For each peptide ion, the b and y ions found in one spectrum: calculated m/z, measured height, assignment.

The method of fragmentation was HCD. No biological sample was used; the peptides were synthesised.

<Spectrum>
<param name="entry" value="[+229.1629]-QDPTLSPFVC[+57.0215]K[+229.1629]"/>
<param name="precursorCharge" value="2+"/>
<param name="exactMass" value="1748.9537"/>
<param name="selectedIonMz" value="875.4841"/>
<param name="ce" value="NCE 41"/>
<mz>358.229 376.276 473.256 536.306 570.308 635.375 671.356 782.443 784.440 871.472 879.496 966.528 1079.612 1115.593 1277.713</mz>
<height>32 21 100 30 5 12 14 5 10 8 27 9 2 2 6</height>
<assignment>"b(1)" "y(1)" "b(2)" "y(2)" "b(3)" "y(3)" "b(4)" "y(4)" "b(5)" "b(6)" "y(5)" "y(6)" "y(7)" "b(8)" "y(9)"</assignment>
</Spectrum>

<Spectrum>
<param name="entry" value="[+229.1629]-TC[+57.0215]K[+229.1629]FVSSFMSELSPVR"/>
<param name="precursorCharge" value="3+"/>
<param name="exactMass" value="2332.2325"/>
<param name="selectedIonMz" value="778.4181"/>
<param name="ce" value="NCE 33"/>
<mz>175.119 331.218 371.240 424.757 458.272 498.291 547.825 571.356 591.341 634.857 700.399 708.391 773.912 787.431 817.428 881.949 918.471 982.007 1002.018 1065.540 1080.068 1152.572 1239.604</mz>
<height>52 16 11 20 19 57 100 45 43 47 10 54 38 35 25 66 22 22 9 11 16 10 26</height>
<assignment>"y(1)" "b(1)" "y(3)" "b(3)(2+)" "y(4)" "b(4)(2+)" "b(5)(2+)" "y(5)" "b(6)(2+)" "b(7)(2+)" "y(6)" "b(8)(2+)" "b(9)(2+)" "y(7)" "b(10)(2+)" "b(11)(2+)" "y(8)" "b(13)(2+)" "y(15)(2+)" "y(9)" "b(15)(2+)" "y(10)" "y(11)"</assignment>
</Spectrum>

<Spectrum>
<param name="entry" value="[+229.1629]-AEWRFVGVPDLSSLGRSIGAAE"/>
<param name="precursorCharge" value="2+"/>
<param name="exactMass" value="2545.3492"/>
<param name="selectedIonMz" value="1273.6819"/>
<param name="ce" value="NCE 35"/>
<mz>301.207 430.250 616.329 703.373 760.395 772.430 837.446 873.479 919.499 922.499 960.511 1000.549 1018.567 1044.065 1047.543 1059.061 1075.589 1160.627 1174.657 1200.155 1372.707 1386.737 1528.797</mz>
<height>15 29 8 8 11 13 7 5 5 5 7 17 6 6 8 65 8 100 23 15 23 68 6</height>
<assignment>"b(1)" "b(2)" "b(3)" "y(7)" "y(8)" "b(4)" "b(13)(2+)" "y(9)" "b(5)" "b(15)(2+)" "y(10)" "b(16)(2+)" "b(6)" "b(17)(2+)" "y(11)" "y(20)(2+)" "b(7)" "y(12)" "b(8)" "b(21)(2+)" "y(14)" "b(10)" "y(16)"</assignment>
</Spectrum>

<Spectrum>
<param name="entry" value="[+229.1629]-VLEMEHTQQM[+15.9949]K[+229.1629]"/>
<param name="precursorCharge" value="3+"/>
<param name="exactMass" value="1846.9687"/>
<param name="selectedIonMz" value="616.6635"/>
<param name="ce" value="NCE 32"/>
<mz>262.159 326.189 329.239 376.276 440.742 442.323 484.757 509.271 523.311 535.281 571.365 599.310 639.313 651.370 663.340 702.406 736.857 760.376 779.428 831.448 880.476 968.507 1069.555</mz>
<height>1 3 11 35 6 7 66 13 18 49 27 31 3 27 17 21 3 6 20 100 13 18 4</height>
<assignment>"y(2)(2+)" "y(3)(2+)" "b(1)" "y(1)" "y(5)(2+)" "b(2)" "b(6)(2+)" "y(6)(2+)" "y(2)" "b(7)(2+)" "b(3)" "b(8)(2+)" "y(8)(2+)" "y(3)" "b(9)(2+)" "b(4)" "b(10)(2+)" "y(10)(2+)" "y(4)" "b(5)" "y(5)" "b(6)" "b(7)"</assignment>
</Spectrum>

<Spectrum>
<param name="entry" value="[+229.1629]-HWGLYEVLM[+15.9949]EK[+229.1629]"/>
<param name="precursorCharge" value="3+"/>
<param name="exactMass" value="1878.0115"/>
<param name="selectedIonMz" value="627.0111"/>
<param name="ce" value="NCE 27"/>
<mz>305.669 326.681 362.211 367.229 376.276 383.223 432.757 443.742 505.318 508.264 553.308 557.798 578.810 610.330 614.340 652.354 687.858 723.414 765.438 864.506 886.477 1015.520 1114.588 1227.672</mz>
<height>4 14 11 4 19 19 4 13 29 100 2 49 1 3 8 26 3 7 12 3 3 7 5 1</height>
<assignment>"b(3)(2+)" "y(3)(2+)" "b(4)(2+)" "b(1)" "y(1)" "y(4)(2+)" "y(5)(2+)" "b(5)(2+)" "y(2)" "b(6)(2+)" "b(2)" "b(7)(2+)" "y(7)(2+)" "b(3)" "b(8)(2+)" "y(3)" "b(9)(2+)" "b(4)" "y(4)" "y(5)" "b(5)" "b(6)" "b(7)" "b(8)"</assignment>
</Spectrum>

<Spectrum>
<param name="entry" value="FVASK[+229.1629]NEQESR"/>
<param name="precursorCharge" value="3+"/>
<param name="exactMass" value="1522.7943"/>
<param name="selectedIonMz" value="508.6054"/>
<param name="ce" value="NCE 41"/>
<mz>175.119 247.144 262.151 391.194 519.252 560.301 603.817 639.336 648.295 688.870 762.338</mz>
<height>33 42 59 9 30 8 37 100 11 10 19</height>
<assignment>"y(1)" "b(2)" "y(2)" "y(3)" "y(4)" "y(7)(2+)" "y(8)(2+)" "y(9)(2+)" "y(5)" "y(10)(2+)" "y(6)"</assignment>
</Spectrum>

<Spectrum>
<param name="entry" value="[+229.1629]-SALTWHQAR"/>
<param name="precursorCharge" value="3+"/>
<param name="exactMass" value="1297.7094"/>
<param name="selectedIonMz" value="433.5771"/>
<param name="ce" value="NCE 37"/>
<mz>175.119 246.156 256.140 317.202 374.215 388.239 501.323 511.274 602.371 697.353 788.450 798.401</mz>
<height>100 19 31 18 57 83 72 72 47 24 5 10</height>
<assignment>"y(1)" "y(2)" "y(4)(2+)" "b(1)" "y(3)" "b(2)" "b(3)" "y(4)" "b(4)" "y(5)" "b(5)" "y(6)"</assignment>
</Spectrum>

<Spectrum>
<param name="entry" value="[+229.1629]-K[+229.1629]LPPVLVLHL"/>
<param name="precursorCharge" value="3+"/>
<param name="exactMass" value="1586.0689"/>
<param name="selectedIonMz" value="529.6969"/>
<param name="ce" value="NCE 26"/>
<mz>269.161 294.218 350.760 382.245 399.286 444.289 481.313 497.347 553.889 603.423 659.965 700.512 887.571</mz>
<height>38 3 15 8 2 3 1 12 47 100 81 2 3</height>
<assignment>"y(2)" "b(1)(2+)" "b(2)(2+)" "y(3)" "b(3)(2+)" "y(8)(2+)" "y(4)" "b(5)(2+)" "b(6)(2+)" "b(7)(2+)" "b(8)(2+)" "b(2)" "y(8)"</assignment>
</Spectrum>

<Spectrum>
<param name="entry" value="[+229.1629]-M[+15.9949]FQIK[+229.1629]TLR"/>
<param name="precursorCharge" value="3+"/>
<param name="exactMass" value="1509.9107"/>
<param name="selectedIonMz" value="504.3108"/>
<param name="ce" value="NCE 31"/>
<mz>175.119 288.203 377.206 430.300 494.329 524.274 561.841 567.863 612.365 652.333 668.907 746.509</mz>
<height>100 7 8 4 4 5 22 35 40 8 64 3</height>
<assignment>"y(1)" "y(2)" "b(1)" "y(5)(2+)" "y(6)(2+)" "b(2)" "b(5)(2+)" "y(7)(2+)" "b(6)(2+)" "b(3)" "b(7)(2+)" "y(4)"</assignment>
</Spectrum>

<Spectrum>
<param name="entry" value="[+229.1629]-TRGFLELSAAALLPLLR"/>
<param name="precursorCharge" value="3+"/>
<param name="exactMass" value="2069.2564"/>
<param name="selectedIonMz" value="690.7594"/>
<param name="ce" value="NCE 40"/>
<mz>175.119 288.203 401.287 467.271 498.340 523.813 567.329 602.848 611.424 638.367 673.885 690.435 724.508 730.427 795.545 866.582 933.536 937.619 1024.651 1046.620 1137.735 1346.763</mz>
<height>63 8 8 100 74 28 76 47 36 71 64 54 34 22 43 43 27 26 36 12 19 10</height>
<assignment>"y(1)" "y(2)" "y(3)" "b(6)(2+)" "y(4)" "b(7)(2+)" "b(8)(2+)" "b(9)(2+)" "y(5)" "b(10)(2+)" "b(11)(2+)" "y(13)(2+)" "y(6)" "b(12)(2+)" "y(7)" "y(8)" "b(6)" "y(9)" "y(10)" "b(7)" "y(11)" "b(11)"</assignment>
</Spectrum>

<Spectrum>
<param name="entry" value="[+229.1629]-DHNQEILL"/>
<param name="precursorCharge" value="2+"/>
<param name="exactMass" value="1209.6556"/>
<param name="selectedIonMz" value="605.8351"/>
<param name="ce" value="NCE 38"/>
<mz>132.102 245.186 345.197 362.682 427.204 482.256 483.746 596.299 724.358 853.400 966.484</mz>
<height>1 5 6 68 100 16 7 14 4 11 2</height>
<assignment>"y(1)" "y(2)" "b(1)" "b(4)(2+)" "b(5)(2+)" "b(2)" "b(6)(2+)" "b(3)" "b(4)" "b(5)" "b(6)"</assignment>
</Spectrum>

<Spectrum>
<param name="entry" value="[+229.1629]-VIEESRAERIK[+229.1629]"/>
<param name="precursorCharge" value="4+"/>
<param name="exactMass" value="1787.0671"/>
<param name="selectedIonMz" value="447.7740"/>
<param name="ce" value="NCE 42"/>
<mz>323.234 329.239 334.552 363.563 376.276 387.755 406.577 423.274 433.912 442.323 449.591 472.274 487.286 489.360 507.793 544.841 571.365 572.314 609.362 650.365 673.883 700.408 706.907 730.425 787.440</mz>
<height>17 100 2 61 78 6 11 31 7 59 2 7 10 24 2 3 48 7 3 1 3 23 2 8 2</height>
<assignment>"y(3)(2+)" "b(1)" "y(6)(3+)" "y(7)(3+)" "y(1)" "y(4)(2+)" "y(8)(3+)" "y(5)(2+)" "b(9)(3+)" "b(2)" "y(9)(3+)" "b(6)(2+)" "y(10)(3+)" "y(2)" "b(7)(2+)" "y(7)(2+)" "b(3)" "b(8)(2+)" "y(8)(2+)" "b(9)(2+)" "y(9)(2+)" "b(4)" "b(10)(2+)" "y(10)(2+)" "b(5)"</assignment>
</Spectrum>

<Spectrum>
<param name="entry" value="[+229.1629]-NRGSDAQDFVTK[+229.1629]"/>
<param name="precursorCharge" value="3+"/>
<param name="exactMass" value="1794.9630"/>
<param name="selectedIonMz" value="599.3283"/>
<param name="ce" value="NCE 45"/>
<mz>250.661 279.172 322.688 344.213 376.276 380.201 415.720 477.323 479.749 500.314 537.262 576.392 610.797 644.368 723.460 759.395 830.432 838.487 958.490 966.546 1037.583 1073.517 1220.586</mz>
<height>6 4 5 46 39 100 8 83 17 3 99 26 7 4 14 35 8 6 5 1 2 35 3</height>
<assignment>"b(2)(2+)" "b(3)(2+)" "b(4)(2+)" "b(1)" "y(1)" "b(5)(2+)" "b(6)(2+)" "y(2)" "b(7)(2+)" "b(2)" "b(8)(2+)" "y(3)" "b(9)(2+)" "b(4)" "y(4)" "b(5)" "b(6)" "y(5)" "b(7)" "y(6)" "y(7)" "b(8)" "b(9)"</assignment>
</Spectrum>

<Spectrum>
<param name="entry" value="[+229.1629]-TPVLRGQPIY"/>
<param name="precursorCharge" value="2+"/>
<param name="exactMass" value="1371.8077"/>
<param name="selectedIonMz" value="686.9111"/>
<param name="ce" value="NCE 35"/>
<mz>182.081 295.165 331.218 392.218 398.766 427.276 491.306 520.277 527.339 539.832 596.374 640.423 733.399 846.483 853.546 945.552 981.604 1042.604</mz>
<height>5 8 100 26 15 11 24 1 30 25 26 19 3 3 6 2 4 62</height>
<assignment>"y(1)" "y(2)" "b(1)" "y(3)" "b(5)(2+)" "b(6)(2+)" "b(7)(2+)" "y(4)" "b(3)" "b(8)(2+)" "b(9)(2+)" "b(4)" "y(6)" "y(7)" "b(6)" "y(8)" "b(7)" "y(9)"</assignment>
</Spectrum>